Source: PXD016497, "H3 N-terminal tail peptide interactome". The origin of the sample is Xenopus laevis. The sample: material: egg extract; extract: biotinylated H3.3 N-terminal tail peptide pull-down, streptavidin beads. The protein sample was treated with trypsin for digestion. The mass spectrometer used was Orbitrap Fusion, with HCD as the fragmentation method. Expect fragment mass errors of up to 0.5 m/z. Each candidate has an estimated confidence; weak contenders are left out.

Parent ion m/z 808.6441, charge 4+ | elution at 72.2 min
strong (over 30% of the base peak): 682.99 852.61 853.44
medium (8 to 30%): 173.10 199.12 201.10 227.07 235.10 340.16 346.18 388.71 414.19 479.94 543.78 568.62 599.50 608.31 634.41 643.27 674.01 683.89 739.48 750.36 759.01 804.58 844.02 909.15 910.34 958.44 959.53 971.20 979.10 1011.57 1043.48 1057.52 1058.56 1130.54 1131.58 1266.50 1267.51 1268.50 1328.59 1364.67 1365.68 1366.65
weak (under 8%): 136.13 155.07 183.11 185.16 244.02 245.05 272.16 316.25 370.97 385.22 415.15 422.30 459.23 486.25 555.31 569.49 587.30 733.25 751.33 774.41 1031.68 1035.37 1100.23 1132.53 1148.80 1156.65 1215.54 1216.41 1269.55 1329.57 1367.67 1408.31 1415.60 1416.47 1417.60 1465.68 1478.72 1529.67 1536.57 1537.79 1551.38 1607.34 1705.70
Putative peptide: EAPSTQKGEDQDEIPELPHSDLEMGILPR
Confidence: high
Calculated mass: 3230.5401 Da
Error: +2.2 ppm
Bonds covered: 11 of 28
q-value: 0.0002
Measured neutral mass: 3230.547 Da
Residues whose order the peaks leave open: E1-A2, S4-T5, Q6-E13, P15-E16, S20-M24, G25-L27, P28-R29
Peak identities:
272.16  y2
555.31  y5
1130.54  y10
1267.51  y11
634.41  y11++
1364.67  y12
682.99  y12++
739.48  y13++
852.61  y15++
568.62  y15+++
909.15  y16++
979.10  y26+++
1011.57  y27+++
201.10  b2
486.25  b5
183.11  b2-H2O
173.10  a2
1043.48  y9 or b10
1131.58  y10 M+1